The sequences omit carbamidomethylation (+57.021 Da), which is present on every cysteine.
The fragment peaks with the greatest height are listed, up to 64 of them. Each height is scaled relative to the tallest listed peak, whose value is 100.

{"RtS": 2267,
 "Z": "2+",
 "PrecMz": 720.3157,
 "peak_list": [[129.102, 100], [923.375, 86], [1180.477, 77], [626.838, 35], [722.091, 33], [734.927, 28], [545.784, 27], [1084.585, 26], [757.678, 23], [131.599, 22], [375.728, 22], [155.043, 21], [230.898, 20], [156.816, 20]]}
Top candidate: MKQEGMTENESR
Confidence in the match: low, 60%
Precursor neutral mass: 1438.617 Da
Ions assigned: y8 923.375; y10 +QE 1180.477

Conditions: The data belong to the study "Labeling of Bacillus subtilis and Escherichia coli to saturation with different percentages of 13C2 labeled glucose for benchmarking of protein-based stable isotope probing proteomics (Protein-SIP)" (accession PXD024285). Species listed for the study: Escherichia coli and Bacillus subtilis subsp. subtilis 6051-HGW. Sample conditions: strain: K12; material: cells; medium: M9 minimal medium with glucose; treatment: glucose-2-13C labeling; dose: 0% 13C2 glucose (natural abundance). Digestion protease: trypsin. MS instrument: Q Exactive Plus | fragmentation: HCD.